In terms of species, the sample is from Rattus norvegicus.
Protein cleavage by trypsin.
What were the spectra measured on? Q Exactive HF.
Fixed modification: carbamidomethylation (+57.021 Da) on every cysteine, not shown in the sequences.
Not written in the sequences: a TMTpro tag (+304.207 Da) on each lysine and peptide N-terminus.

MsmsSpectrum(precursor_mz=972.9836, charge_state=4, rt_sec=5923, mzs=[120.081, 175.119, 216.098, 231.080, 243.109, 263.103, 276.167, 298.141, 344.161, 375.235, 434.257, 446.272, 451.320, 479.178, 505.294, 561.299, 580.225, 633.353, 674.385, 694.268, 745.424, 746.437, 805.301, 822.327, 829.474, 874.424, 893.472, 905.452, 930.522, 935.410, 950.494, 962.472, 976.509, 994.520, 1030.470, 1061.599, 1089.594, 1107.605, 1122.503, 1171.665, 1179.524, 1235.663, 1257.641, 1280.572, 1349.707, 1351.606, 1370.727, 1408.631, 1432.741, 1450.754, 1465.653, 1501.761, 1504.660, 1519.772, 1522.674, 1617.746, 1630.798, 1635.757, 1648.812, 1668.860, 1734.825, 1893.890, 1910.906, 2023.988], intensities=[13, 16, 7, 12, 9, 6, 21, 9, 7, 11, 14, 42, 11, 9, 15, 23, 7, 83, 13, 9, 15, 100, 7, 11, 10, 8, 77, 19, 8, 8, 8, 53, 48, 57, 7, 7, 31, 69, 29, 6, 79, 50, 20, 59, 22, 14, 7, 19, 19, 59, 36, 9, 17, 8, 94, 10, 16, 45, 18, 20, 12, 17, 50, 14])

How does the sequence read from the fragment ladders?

In neutral form, the 4+ precursor at m/z 972.9836 has a mass of 3887.905 Da.

y series read C-terminus first; origin at water plus a proton (19.018):
y1 175.119: +156.101 = R
y2 276.167: +101.048 = T
y3 375.235: +99.068 = V
y4 446.272: +71.037 = A
y5 561.299: +115.027 = D
y6 674.385: +113.086 = L/I
y7 745.424: +71.039 = A
y8 905.452: +160.028 = C(+57.02)
y9 962.472: +57.020 = G
y10 1122.503: +160.031 = C(+57.02)
y11 1179.524: +57.021 = G
y12 1280.572: +101.048 = T
y13 1351.606: +71.034 = A
y14 1408.631: +57.025 = G
y15 1465.653: +57.022 = G
y16 1522.674: +57.021 = G
y17 1635.757: +113.083 = L/I
y18 1734.825: +99.068 = V
Last y -> MH+ (whole peptide): 2154.09 = an unresolved gap

b-ion series, N-terminus onward, starting at 1.007 (a proton):
b1 434.257: +433.250 = E with the terminal +304.21
b2 505.294: +71.037 = A
b3 633.353: +128.059 = Q
b4 746.437: +113.084 = L/I
b5 893.472: +147.035 = M(+15.99)
b6 994.520: +101.048 = T
b7 1107.605: +113.085 = L/I
b8 1235.663: +128.058 = Q
b9 1349.707: +114.044 = N
b10 1450.754: +101.047 = T

b 1450.754 plus y 1734.825 differs from the neutral mass plus two protons by 704.34 = an unresolved gap

Partial sequence: EAQLM(ox)TLQNT(704.34 Da)VLGGGATGCGCALDAVTR. Any L could be I.

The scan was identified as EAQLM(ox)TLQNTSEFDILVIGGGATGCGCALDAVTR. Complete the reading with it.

Gap 704.34 -> SEFDIL (704.338)
Whole peptide: calculated 3887.903 Da, measured 3887.905.

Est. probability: 99%
Ion assignments: 746.437 [b4], 1522.674 [y16], 633.353 [b3], 1179.524 [y11], 893.472 [b5], 1107.605 [b7], 1280.572 [y12], 1450.754 [b10], 994.520 [b6], 962.472 [y9], 1235.663 [b8], 1910.906 [b14-H2O], 976.509 [b6-H2O], 1635.757 [y17], 446.272 [y4], 1465.653 [y15], 1089.594 [b7-H2O], 1122.503 [y10], 561.299 [y5], 1349.707 [b9], 276.167 [y2], 1408.631 [y14], 905.452 [y8], 1432.741 [b10-H2O], 1648.812 [b12-H2O], 1504.660 [y16-H2O], 175.119 [y1], 505.294 [b2], 745.424 [y7], 2023.988 [b15-H2O], 1351.606 [y13], 434.257 [b1], 674.385 [y6], 120.081 [Imm-F], 1734.825 [y18], 375.235 [y3], 829.474 [b5-CH4SO], 1617.746 [y17-H2O], 243.109 [internal-QN], 479.178 [internal-SEFD], 1519.772 [b11-H2O], 930.522 [b6-CH4SO], 216.098 [internal-NT], 1171.665 [b8-CH4SO], 263.103 [internal-FD]